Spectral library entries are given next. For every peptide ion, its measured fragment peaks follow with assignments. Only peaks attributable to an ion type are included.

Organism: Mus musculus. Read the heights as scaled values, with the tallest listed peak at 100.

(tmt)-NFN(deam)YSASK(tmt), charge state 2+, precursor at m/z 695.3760
<pre>
120.081  7 "immonium F"
136.076  9 "immonium Y"
230.171  100 "intact tag"
316.219  12 "a1"
344.214  38 "b1"
376.276  26 "y1"
463.287  14 "a2"
463.309  24 "y2"
491.283  11 "b2"
534.348  13 "y3"
589.283  6 "b3-NH3"
606.310  70 "b3"
621.378  20 "y4"
741.379  8 "a4"
769.373  16 "b4"
784.443  25 "y5"
828.412  5 "a5"
838.394  5 "b5-H2O"
856.407  15 "b5"
899.468  11 "y6"
927.443  8 "b6"
1014.474  5 "b7"
1046.539  7 "y7"
</pre>
Probability: 99%

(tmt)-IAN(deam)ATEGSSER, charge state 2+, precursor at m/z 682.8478
<pre>
112.087  5 "immonium R-NH3"
158.093  11 "y1-NH3"
175.120  51 "y1"
230.171  100 "intact tag"
270.109  6 "internal N(deam)AT-H2O"
287.136  6 "y2-NH3"
288.120  6 "internal N(deam)AT"
304.162  5 "y2"
315.260  29 "a1"
343.255  26 "b1"
374.168  7 "y3-NH3"
414.293  11 "b2"
518.221  6 "y5-NH3"
529.320  42 "b3"
535.248  31 "y5"
600.357  17 "b4"
701.405  17 "b5"
765.340  5 "y7"
818.366  5 "y8-H2O"
830.448  10 "b6"
836.377  59 "y8"
887.470  11 "b7"
951.404  10 "y9"
956.493  4 "b8-H2O"
974.500  5 "b8"
1022.441  26 "y10"
</pre>
Probability: 99%